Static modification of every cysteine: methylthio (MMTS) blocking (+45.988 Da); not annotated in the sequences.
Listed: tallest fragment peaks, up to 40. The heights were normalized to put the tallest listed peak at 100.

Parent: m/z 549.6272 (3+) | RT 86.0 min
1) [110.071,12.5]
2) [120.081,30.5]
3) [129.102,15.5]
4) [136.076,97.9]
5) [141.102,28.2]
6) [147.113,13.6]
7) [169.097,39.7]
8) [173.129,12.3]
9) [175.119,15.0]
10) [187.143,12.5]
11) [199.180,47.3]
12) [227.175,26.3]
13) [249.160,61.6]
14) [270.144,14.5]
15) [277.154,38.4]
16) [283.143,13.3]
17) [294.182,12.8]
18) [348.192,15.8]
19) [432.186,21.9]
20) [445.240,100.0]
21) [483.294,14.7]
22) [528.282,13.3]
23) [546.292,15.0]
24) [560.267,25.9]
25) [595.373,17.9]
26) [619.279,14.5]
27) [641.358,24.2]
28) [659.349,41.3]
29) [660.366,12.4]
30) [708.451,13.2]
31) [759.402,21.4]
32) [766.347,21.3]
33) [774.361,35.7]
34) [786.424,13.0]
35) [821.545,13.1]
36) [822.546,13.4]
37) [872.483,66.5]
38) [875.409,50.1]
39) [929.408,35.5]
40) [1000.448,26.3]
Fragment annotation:
ion	m/z
y1-18	129.10
Imm-Y	136.08
int(AP-28)	141.10
y1	147.11
int(AP)	169.10
int(IL-28)	199.18
int(IL)	227.18
a2	249.16
int(APT)	270.14
b2	277.15
b3	348.19
b4	445.24
b5-18	528.28
b5	546.29
y5	560.27
y7	774.36
y8	875.41
Candidates, best first:
  YIAPTILTDVDPNSK, almost certain
Theoretical neutral mass: 1645.8563 Da | Mass error: +2.1 ppm | Protein match: Aldehyde dehydrogenase family 3 member A2 (Aldh3a2, P30839) | Protein positions: 312-326 | Protein's organism: Rattus norvegicus | Precursor neutral mass: 1645.860 Da | Order not fixed by the main ion series: Y1-I2, D9-V10, D11-S14

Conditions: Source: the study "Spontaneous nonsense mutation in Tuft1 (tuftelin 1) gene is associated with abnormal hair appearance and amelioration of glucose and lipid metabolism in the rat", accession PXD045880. Organism(s): Rattus norvegicus. Protein digestion was performed with trypsin. Tandem mass spectra were obtained on Orbitrap Exploris 480 by means of HCD fragmentation.